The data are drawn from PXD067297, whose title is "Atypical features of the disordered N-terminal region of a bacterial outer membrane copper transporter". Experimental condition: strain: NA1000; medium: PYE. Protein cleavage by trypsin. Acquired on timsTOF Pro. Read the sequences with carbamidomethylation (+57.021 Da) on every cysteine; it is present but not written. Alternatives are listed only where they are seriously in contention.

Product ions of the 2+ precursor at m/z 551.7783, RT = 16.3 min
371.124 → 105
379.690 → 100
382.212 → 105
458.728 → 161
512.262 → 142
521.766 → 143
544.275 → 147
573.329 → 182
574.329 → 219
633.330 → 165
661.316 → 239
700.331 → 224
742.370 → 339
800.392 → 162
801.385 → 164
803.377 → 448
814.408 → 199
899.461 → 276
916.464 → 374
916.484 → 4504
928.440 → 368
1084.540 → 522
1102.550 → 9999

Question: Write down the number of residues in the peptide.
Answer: Residues: 9.

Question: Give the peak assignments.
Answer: 661.316: y5; 916.484: y7; 700.331: b6; 928.440: b8; 800.392: y6-NH3; 899.461: y7-NH3; 1102.550: prec

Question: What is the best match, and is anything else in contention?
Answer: ADVREELDR (98%)

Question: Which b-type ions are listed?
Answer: b6 and b8.

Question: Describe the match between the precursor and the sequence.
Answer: Calculated m/z 551.7780 implies an error of +0.5 ppm.

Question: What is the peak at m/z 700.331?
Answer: Ion b6 is the peak at m/z 700.331: the first 6 residues (ADVREE), charge 1+.